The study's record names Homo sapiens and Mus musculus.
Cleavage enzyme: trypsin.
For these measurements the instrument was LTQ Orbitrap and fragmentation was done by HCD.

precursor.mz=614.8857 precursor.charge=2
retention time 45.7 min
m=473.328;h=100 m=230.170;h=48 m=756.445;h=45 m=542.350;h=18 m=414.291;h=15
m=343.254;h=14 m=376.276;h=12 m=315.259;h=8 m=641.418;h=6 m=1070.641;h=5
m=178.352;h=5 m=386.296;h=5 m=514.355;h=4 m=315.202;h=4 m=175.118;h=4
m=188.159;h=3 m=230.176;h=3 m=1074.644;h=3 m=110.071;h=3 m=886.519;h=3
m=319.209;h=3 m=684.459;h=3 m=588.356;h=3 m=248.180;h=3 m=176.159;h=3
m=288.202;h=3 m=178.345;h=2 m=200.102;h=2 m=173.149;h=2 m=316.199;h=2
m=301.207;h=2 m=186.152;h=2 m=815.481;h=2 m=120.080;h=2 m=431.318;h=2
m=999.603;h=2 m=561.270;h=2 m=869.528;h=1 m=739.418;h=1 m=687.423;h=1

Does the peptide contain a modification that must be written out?
Yes. Reportable: a TMT 6/10/11-plex tag on the N-terminus and a TMT 6/10/11-plex tag on K8.

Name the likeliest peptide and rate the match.
(tmt)-AGALVDPK(tmt), 0.95

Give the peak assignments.
y1 376.276, y2 473.328, y3 588.356, y4 687.423, b1 301.207, b4 542.350, b5 641.418, b6 756.445, a4 514.355, whole tag 230.170

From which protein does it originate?
Histone-lysine N-methyltransferase EHMT1 (EHMT1, Q9H9B1, Homo sapiens), residues 828 to 835.